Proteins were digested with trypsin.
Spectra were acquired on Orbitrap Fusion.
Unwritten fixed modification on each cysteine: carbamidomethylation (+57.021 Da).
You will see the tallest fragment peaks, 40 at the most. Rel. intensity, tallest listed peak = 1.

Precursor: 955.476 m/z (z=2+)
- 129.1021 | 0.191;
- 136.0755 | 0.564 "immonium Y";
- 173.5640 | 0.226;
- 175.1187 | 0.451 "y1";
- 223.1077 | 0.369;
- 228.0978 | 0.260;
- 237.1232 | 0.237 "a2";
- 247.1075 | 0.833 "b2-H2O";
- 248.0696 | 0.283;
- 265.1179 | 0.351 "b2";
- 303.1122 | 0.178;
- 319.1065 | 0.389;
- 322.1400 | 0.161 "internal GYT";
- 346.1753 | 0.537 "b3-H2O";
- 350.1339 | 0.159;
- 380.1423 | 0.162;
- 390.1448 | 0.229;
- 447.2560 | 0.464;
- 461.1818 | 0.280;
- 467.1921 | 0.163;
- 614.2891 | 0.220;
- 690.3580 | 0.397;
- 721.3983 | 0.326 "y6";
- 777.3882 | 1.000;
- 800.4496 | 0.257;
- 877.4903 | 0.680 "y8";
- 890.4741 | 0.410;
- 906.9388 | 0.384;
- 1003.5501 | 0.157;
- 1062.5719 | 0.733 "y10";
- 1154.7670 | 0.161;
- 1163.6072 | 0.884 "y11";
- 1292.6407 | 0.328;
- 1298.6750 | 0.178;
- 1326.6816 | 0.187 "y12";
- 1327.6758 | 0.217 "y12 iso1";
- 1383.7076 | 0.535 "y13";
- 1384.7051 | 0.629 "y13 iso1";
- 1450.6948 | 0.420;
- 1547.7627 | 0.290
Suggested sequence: YTVYGYTGQGVFSNVVR
Assignment confidence: near certain, 99%
Molecular formula: C88H128N22O26
Monoisotopic mass: 1908.9370 Da
Matched intensity: 49%
Backbone bonds with an ion: 8 of 16
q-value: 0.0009
Measured neutral mass: 1908.937 Da